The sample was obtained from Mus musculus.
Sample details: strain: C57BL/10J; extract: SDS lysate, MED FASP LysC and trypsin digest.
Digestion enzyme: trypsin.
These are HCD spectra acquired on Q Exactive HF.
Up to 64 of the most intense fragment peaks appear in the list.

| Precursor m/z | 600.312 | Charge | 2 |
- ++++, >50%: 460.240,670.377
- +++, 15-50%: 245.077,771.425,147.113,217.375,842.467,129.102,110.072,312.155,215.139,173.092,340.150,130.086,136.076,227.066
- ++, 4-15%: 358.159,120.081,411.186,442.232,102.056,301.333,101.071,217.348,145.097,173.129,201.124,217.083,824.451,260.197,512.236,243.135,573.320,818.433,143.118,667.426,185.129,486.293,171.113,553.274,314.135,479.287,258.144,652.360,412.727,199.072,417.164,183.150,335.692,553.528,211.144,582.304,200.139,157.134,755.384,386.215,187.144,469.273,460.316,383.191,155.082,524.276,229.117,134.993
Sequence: EDIATPLPSEK - 99%
Molecular formula: C52H86N12O20; Share of listed intensity explained: 67%; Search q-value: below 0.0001; Stretches of unproven order: E1-D2, P8-E10
Annotated peaks: {"a1": 102.056, "y1-H2O": 129.102, "y1-NH3": 130.086, "int. AT-CO": 145.097, "y1": 147.113, "int. AT-H2O": 155.082, "int. IA-CO": 157.134, "int. AT": 173.092, "int. PL-CO": 183.150, "int. IA": 185.129, "int. DI-CO": 201.124, "int. PL": 211.144, "a2": 217.083, "b2-H2O": 227.066, "int. DI": 229.117, "b2": 245.077, "y2-H2O": 258.144, "int. PSE": 314.135, "y6++": 335.692, "b3-H2O": 340.150, "b3": 358.159, "y7++": 386.215, "b4-H2O": 411.186, "y8-H2O++": 412.727, "y4-H2O": 442.232, "y4": 460.240, "y9-H2O++": 469.273, "b5-H2O": 512.236, "y5": 573.320, "y6-H2O": 652.360, "y6": 670.377, "y7": 771.425, "y8-H2O": 824.451, "y8": 842.467}